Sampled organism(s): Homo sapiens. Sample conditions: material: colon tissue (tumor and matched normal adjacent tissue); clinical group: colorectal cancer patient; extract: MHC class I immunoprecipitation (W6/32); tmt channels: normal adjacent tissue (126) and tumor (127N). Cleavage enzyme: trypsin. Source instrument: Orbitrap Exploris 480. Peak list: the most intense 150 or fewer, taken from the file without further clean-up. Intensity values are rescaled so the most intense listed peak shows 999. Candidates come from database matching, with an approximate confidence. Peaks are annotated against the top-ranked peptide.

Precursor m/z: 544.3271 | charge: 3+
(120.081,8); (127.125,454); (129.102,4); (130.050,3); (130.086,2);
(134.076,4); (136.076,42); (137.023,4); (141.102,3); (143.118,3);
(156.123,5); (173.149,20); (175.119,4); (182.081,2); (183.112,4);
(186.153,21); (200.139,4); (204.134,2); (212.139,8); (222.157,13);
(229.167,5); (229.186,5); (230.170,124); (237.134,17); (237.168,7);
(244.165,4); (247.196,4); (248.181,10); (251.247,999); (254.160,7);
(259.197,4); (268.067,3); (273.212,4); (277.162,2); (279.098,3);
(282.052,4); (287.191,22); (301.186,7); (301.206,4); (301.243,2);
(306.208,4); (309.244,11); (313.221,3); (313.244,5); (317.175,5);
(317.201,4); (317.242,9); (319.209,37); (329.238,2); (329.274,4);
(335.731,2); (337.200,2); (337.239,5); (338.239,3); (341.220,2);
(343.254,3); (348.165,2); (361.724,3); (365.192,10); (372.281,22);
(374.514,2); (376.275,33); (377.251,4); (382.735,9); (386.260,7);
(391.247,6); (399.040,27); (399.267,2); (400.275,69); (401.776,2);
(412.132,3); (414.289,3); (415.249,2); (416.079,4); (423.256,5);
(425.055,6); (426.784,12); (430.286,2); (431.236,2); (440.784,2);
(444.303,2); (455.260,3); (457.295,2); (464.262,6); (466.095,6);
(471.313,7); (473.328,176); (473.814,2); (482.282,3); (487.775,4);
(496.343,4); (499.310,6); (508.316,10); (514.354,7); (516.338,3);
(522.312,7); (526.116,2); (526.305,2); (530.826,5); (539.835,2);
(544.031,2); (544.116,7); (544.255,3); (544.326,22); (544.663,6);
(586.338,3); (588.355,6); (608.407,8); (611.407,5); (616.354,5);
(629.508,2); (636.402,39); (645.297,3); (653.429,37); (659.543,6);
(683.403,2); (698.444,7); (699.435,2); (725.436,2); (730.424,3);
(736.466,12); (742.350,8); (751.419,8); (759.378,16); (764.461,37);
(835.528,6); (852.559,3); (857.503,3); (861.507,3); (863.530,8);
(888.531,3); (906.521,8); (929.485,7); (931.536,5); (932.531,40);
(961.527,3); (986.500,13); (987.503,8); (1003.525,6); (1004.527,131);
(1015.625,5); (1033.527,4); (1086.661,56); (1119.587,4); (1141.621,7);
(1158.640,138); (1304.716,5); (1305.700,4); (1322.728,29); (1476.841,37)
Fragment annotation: 376.275 (y1); 473.328 (y2); 237.168 (y2²⁺); 588.355 (y3); 751.419 (y4); 616.354 (y8²⁺); 287.191 (b1); 400.275 (b2); 653.429 (b4); 391.247 (b5²⁺); 440.784 (b6²⁺); 522.312 (b7²⁺); 1158.640 (b8); 961.527 (y6-NH3); 636.402 (b4-NH3); 764.461 (b5-NH3); 382.735 (b5-NH3²⁺); 863.530 (b6-NH3); 1141.621 (b8-NH3); 259.197 (a1); 372.281 (a2); 544.326 (p³⁺); 759.378 (internal-PRQVYD); 136.076 (immonium Y); 230.170 (whole tag); 127.125 (reporter ion); 544.663 (p³⁺ isotope)
Rank 1: [TMT6plex]-GLPRQVYDPK[TMT6plex] (99%)
Mods: a TMT 6/10/11-plex tag on the N-terminus and a TMT 6/10/11-plex tag on K10 | Precursor error: -0.8 ppm | Share of listed intensity explained: 40% | Protein's organism: Homo sapiens | Peptide ends: one end was not made by the enzyme